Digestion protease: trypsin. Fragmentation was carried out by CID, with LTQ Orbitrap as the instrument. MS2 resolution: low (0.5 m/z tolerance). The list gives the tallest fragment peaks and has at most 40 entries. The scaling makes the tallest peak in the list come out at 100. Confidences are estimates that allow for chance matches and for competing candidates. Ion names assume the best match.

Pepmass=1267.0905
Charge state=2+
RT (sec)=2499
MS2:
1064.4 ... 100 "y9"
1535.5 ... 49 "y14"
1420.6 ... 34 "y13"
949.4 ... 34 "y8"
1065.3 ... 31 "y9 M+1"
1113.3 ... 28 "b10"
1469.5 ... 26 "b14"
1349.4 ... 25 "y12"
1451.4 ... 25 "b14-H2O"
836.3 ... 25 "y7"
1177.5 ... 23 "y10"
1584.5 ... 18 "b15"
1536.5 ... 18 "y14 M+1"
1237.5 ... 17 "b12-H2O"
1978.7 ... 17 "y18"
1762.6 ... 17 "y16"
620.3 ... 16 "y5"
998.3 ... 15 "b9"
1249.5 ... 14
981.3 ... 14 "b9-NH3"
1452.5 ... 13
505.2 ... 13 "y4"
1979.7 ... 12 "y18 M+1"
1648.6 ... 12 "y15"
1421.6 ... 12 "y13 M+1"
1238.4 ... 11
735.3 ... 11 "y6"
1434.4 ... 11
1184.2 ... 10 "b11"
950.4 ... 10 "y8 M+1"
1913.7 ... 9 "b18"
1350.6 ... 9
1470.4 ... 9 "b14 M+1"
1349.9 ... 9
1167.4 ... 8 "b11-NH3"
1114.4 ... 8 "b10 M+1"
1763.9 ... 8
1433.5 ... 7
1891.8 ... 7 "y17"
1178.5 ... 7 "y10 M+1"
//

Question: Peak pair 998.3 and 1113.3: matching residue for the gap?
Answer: Between the peaks lies a gap of 115.0, matching aspartate (D), for which the residue mass is 115.0.

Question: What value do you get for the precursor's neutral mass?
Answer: The calculation (m/z − 1.00728) × 2 returns 2532.166 Da.

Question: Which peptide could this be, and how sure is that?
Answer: TPDQLSENIDAATIDLTDDQMAR (firm)

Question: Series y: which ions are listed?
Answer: y4, y5, y6, y7, y8, y9, y10, y12, y13, y14, y15, y16, y17 and y18.

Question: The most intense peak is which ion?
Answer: That's y9 at m/z 1064.4, in other words the last 9 residues (DLTDDQMAR), charge 1+.

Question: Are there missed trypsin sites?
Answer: The peptide contains none.